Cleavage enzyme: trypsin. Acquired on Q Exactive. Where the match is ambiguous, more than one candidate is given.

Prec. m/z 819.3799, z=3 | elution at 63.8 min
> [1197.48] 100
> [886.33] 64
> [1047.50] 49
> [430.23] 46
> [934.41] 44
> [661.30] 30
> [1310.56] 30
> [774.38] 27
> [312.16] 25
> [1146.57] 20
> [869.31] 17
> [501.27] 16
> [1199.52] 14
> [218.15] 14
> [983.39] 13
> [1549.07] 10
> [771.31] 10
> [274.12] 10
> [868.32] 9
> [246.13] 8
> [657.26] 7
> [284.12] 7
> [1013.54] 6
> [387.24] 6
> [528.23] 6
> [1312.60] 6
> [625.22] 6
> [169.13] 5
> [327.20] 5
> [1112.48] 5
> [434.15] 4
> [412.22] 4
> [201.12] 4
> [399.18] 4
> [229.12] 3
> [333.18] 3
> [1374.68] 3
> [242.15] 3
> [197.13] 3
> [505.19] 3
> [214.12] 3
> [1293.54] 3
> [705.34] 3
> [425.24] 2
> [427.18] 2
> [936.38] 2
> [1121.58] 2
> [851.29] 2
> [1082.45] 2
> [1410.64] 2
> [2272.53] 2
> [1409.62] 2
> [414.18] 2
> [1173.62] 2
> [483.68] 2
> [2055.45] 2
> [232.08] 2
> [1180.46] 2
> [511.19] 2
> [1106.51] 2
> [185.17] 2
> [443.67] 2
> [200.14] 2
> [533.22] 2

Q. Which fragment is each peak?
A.
218.15,y2+
333.18,y3+
430.23,y4+
501.27,y5+
661.30,y6+
774.38,y7+
934.41,y8+
1047.50,y9+
1146.57,y10+
1374.68,y12+
399.18,b3+
528.23,b4+
657.26,b5+
771.31,b6+
886.33,b7+
443.67,b7++
983.39,b8+
1082.45,b9+
1197.48,b10+
1310.56,b11+
200.14,y2-H2O+
201.12,y2-NH3+
412.22,y4-H2O+
511.19,b4-NH3+
868.32,b7-H2O+
869.31,b7-NH3+
483.68,b8-NH3++
533.22,b9-NH3++
1180.46,b10-NH3+
1293.54,b11-NH3+
169.13,internal PV-CO
197.13,internal PV
229.12,internal DI
232.08,internal C[Carbamidomethyl]A
246.13,internal LC[Carbamidomethyl]-CO
274.12,internal LC[Carbamidomethyl]
284.12,internal APD
312.16,internal DPV
425.24,internal PVDI
427.18,internal DPVD
434.15,internal C[Carbamidomethyl]IC[Carbamidomethyl]
505.19,internal C[Carbamidomethyl]IC[Carbamidomethyl]A

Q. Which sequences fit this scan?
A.
1. FNHEENDPVDIVLC[Carbamidomethyl]IC[Carbamidomethyl]APDAK	near certain, 99%

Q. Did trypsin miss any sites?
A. Zero.

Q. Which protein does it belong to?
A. Ascorbate-specific PTS system EIIA component (ulaC, A0A0B7GT00, Treponema phagedenis), residues 90 to 110.

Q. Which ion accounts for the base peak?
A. m/z 1197.48 is labelled b10+, which refers to the first 10 residues (FNHEENDPVD), charge 1+.

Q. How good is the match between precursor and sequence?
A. m/z calculated: 819.3789. Resulting error: +1.3 ppm.